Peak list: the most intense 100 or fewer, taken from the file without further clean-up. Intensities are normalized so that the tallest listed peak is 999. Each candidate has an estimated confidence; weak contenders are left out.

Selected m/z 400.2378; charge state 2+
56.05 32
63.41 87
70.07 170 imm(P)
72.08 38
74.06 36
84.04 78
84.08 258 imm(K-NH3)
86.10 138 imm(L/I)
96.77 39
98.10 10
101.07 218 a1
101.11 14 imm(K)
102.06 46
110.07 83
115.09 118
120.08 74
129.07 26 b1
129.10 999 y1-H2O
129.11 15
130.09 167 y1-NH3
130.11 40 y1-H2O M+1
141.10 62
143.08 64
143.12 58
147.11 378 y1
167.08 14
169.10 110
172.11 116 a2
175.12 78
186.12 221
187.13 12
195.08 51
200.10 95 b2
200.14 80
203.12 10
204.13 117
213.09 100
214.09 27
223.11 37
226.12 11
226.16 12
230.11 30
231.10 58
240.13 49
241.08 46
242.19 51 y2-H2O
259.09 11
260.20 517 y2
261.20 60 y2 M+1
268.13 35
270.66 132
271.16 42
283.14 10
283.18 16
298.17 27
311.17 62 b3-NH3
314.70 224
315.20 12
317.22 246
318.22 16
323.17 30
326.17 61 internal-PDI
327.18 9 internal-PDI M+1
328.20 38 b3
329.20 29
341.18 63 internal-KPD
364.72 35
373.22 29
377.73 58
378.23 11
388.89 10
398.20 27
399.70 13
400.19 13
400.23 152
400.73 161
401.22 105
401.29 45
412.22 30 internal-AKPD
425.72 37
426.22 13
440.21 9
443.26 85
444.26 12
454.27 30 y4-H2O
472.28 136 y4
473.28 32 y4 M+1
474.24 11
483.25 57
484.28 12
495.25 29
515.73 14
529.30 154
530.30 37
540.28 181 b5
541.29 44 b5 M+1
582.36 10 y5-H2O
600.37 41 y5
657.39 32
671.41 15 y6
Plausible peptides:
1. [Carbamidomethyl]-AAKPDIK, 85%
PTMs: carbamidomethylation on the N-terminus | Formula: C35H62N10O11 | Monoisotopic mass: 798.4600 Da | Bond coverage: 5 of 6 | Observed mass: 798.461 Da

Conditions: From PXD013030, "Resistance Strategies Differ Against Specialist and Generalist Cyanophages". Conditions of this sample: organism: Synechococcus; treatment: cyanophage infection. The protease here was trypsin. Mass spectrometer Q Exactive, fragmentation HCD.